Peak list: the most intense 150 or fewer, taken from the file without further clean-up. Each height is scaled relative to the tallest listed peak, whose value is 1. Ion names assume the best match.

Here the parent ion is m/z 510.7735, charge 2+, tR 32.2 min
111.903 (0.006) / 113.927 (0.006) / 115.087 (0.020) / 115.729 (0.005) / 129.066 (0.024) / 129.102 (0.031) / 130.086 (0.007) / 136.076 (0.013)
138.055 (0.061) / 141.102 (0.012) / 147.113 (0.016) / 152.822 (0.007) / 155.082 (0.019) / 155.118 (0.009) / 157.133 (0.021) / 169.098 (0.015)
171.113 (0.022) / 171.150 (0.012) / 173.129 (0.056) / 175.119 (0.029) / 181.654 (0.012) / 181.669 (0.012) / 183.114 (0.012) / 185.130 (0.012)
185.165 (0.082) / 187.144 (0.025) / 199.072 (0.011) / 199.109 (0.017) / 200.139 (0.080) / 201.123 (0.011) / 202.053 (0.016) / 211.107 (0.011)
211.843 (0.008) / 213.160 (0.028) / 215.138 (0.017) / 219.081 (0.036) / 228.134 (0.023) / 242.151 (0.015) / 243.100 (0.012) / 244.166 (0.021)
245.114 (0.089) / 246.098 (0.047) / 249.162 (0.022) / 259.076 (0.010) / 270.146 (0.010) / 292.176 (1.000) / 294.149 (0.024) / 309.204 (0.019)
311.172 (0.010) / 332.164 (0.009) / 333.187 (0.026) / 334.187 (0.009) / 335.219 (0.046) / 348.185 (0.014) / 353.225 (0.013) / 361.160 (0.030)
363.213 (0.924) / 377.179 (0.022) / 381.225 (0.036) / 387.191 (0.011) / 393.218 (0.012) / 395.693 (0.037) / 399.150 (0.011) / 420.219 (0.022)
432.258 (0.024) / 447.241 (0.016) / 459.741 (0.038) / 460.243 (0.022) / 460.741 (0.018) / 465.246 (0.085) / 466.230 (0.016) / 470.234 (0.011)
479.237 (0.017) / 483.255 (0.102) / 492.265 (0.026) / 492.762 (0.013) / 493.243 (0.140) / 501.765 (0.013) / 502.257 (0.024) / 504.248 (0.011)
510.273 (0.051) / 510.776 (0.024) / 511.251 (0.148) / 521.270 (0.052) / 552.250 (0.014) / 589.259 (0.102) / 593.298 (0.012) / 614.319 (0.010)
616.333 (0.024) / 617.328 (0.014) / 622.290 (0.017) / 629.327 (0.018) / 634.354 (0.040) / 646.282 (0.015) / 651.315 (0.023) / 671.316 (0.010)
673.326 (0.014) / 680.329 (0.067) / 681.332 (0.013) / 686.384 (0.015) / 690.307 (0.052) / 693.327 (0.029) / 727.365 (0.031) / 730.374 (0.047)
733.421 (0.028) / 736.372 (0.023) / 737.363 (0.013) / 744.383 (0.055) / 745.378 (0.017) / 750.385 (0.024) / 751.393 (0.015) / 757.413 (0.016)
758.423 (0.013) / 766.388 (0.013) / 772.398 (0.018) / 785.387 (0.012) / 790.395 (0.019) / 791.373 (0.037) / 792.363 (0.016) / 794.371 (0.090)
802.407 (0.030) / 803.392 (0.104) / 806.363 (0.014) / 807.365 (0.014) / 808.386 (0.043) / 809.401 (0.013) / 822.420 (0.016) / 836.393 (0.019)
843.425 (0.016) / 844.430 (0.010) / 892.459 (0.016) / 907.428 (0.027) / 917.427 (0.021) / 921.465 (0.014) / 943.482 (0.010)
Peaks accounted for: y1-18 (129.10) | y1-17 (130.09) | y1 (147.11) | a2 (185.17) | b2 (213.16) | y2 (294.15) | y3 (393.22) | y7-18(2+) (395.69) | prec-18(2+) (501.77) | prec-17(2+) (502.26) | y4-18 (504.25) | prec(2+) (510.78) | y5 (593.30) | y6-64 (616.33) | y6 (680.33) | y6 M+1 (681.33) | y7 (808.39) | y8 (921.47)
Top hit: VLQSAEVM[Oxidation]K
Probability: 80%
Measured neutral mass: 1019.532 Da

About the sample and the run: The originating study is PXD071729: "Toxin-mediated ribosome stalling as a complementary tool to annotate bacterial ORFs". Taxonomy: Mycobacterium tuberculosis H37Rv. The peptides come from proteins digested with trypsin. The mass spectrometer used for acquisition was Orbitrap Eclipse.